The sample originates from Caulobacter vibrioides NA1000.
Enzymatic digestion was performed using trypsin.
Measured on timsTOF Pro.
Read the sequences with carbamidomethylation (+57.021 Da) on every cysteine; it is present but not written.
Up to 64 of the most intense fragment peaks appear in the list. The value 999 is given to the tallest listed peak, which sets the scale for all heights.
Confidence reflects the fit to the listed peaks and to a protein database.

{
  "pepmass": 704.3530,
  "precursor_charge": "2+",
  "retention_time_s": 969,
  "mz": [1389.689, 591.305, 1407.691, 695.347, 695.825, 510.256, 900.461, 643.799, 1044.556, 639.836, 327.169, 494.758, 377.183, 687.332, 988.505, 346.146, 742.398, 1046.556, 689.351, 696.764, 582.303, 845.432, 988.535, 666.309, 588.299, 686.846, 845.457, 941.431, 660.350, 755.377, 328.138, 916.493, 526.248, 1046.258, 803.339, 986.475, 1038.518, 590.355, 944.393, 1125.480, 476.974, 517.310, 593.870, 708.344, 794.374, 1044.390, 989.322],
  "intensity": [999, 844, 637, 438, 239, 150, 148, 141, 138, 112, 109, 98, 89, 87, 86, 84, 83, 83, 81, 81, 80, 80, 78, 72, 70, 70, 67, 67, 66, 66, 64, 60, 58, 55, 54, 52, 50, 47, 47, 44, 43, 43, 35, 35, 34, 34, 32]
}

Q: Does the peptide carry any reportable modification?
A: The answer is no.

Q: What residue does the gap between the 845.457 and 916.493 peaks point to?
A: Subtraction gives 71.036, which matches the residue mass of alanine (A) (71.037).

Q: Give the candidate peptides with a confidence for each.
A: EPHGAAEQAQTLR
Probability: 99%

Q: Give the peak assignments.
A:
- 346.15: b3-H2O
- 517.31: y4
- 582.30: y11-H2O++
- 591.31: y11++
- 639.84: y12++
- 695.35: precursor-H2O++
- 803.34: b8-NH3
- 845.46: y7
- 916.49: y8
- 1044.56: y10

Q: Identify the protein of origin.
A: ATP-dependent DNA helicase (CA606_03285, A0A290MW71), residues 101 to 113; the same sequence is also encoded elsewhere (other genes: 1).